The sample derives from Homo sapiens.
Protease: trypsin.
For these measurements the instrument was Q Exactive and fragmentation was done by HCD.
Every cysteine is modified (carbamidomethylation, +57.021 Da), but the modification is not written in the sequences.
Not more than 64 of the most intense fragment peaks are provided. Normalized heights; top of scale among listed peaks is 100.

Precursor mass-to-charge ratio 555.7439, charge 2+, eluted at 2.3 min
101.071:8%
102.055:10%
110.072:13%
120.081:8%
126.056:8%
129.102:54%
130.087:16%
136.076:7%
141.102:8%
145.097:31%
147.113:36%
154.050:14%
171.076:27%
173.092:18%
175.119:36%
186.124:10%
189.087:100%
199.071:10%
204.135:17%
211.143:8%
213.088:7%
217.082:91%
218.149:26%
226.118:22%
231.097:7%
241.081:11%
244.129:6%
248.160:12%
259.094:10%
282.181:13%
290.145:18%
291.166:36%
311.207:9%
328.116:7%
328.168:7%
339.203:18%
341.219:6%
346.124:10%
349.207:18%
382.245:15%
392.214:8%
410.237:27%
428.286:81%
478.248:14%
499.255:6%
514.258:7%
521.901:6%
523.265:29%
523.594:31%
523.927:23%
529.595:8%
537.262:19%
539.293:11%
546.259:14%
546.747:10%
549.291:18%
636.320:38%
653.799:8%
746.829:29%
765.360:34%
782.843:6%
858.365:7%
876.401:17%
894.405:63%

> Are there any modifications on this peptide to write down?
No, there is none to report.

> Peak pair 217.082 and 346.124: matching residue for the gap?
The distance between the peaks is 129.042, which fits the residue mass of glutamate (E), 129.043.

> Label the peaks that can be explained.
y1	147.113
y2	248.160
y3	349.207
y4	478.248
y5	549.291
y6	636.320
y7	765.360
y8	894.405
b2	217.082
b3	346.124
y1-H2O	129.102
y1-NH3	130.087
y8-H2O	876.401
b2-H2O	199.071
b3-H2O	328.116
a2	189.087
imm E	102.055

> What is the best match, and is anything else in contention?
SEEESAETTK
Confidence: 99%